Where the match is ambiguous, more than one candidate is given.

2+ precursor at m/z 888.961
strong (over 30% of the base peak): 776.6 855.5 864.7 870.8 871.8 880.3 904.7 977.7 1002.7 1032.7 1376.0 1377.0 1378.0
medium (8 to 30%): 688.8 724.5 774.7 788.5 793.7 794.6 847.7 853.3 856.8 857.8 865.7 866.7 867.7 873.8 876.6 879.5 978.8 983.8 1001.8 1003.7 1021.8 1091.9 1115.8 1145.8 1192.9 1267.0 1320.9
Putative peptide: QVGYALLQQPFMEPR, probability 0.90
Explained intensity: 35%
Backbone bonds with an ion: 5 of 14
Species: Selaginella moellendorffii
Assignments:
776.6,y6
904.7,y7 +Q
1032.7,y8 +Q
1145.8,y9 +L
873.8,b8
1001.8,b9 +Q
1377.0,b12 +PFM
983.8,b9-H2O
880.3,prec-H2O^2+
1378.0,b12 isotope

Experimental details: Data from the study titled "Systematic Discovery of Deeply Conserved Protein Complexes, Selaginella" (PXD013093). Material from Selaginella moellendorffii was analysed. The sample: run type: fraction series; material: green tissue; extract: native protein extract, size exclusion chromatography; fraction: SEC fraction 20. The peptides result from digestion with trypsin. Data were collected on Orbitrap Fusion Lumos. Low-resolution MS/MS; allow 0.5 m/z on fragment masses.